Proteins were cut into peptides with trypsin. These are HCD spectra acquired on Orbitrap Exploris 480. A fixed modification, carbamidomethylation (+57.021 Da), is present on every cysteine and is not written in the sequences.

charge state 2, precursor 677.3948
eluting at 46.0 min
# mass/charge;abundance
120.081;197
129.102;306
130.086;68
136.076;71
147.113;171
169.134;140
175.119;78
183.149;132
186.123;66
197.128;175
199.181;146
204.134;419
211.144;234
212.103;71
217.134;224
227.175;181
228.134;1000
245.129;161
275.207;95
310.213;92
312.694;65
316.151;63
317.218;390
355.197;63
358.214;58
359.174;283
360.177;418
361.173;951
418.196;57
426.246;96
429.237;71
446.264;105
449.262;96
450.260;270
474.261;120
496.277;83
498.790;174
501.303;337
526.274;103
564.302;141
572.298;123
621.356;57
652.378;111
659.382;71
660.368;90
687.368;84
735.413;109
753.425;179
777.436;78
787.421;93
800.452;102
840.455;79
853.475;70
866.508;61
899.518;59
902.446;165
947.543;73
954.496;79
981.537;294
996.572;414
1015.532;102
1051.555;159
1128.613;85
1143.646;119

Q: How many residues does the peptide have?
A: Length: 12 residues.

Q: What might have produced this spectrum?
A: IPFPVIADPEKK
Posterior probability: 0.99

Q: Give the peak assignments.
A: 120.08 is imm F | 129.10 is y(1)-18 | 130.09 is y(1)-17 | 147.11 is y(1) | 183.15 is a(2) | 211.14 is b(2) | 275.21 is y(2) | 310.21 is internal PVI | 355.20 is internal PEK | 358.21 is b(3) | 450.26 is y(8)^2 | 496.28 is internal PVIAD | 498.79 is y(9)^2 | 501.30 is y(4) | 687.37 is y(6) | 800.45 is y(7) | 853.48 is b(8) | 899.52 is y(8) | 996.57 is y(9) | 1143.65 is y(10)

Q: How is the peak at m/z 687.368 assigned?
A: Assignment for m/z 687.368: y(6), i.e. the last 6 residues (ADPEKK), charge 1+.

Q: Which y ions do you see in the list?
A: y1, y2, y4, y6, y7, y8, y9 and y10.